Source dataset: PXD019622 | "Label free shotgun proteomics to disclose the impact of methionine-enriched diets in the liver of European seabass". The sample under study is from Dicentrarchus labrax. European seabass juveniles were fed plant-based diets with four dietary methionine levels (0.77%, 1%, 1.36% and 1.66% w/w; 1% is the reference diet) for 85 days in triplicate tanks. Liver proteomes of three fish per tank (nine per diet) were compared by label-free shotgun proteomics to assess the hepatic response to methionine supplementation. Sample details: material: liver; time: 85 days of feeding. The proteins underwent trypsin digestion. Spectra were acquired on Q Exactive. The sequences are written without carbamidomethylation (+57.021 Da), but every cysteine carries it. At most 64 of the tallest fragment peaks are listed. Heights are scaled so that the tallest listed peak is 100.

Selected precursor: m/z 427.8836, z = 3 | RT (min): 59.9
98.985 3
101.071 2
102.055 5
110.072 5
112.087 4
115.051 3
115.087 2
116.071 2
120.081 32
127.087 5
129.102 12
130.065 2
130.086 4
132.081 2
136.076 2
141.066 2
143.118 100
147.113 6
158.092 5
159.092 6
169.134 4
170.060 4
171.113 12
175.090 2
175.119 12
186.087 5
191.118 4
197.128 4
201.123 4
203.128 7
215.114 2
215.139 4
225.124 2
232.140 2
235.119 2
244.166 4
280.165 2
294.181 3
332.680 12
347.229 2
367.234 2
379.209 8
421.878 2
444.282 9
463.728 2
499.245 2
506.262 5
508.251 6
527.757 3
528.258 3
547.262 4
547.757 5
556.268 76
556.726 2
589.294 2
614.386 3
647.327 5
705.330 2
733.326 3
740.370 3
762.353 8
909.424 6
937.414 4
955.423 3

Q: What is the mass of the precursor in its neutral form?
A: 1280.629 Da, obtained as 3 × (m/z − 1.00728).

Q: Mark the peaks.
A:
y1 +R: 175.119
y2 +G: 232.140
y3 +F: 379.209
y4 +E: 508.251
y5^2 +R: 332.680
y7^2 +FD: 463.728
y8^2 +A: 499.245
y9^2 +G: 527.757
y10^2 +G: 556.268
b2 +GI: 171.113
y1-NH3: 158.092
y2-NH3: 215.114
y5-NH3: 647.327
y6-NH3: 762.353
y7-NH3: 909.424
y10-H2O^2: 547.262
y10-NH3^2: 547.757
a2: 143.118
prec-H2O^3: 421.878
internal-GG: 115.051
internal-GGA: 186.087
immonium E: 102.055
immonium R-NH3: 112.087
immonium F: 120.081
y9^2 M+1: 528.258

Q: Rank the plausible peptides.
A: GIGGAFDREFGR (0.99)

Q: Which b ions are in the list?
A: b2.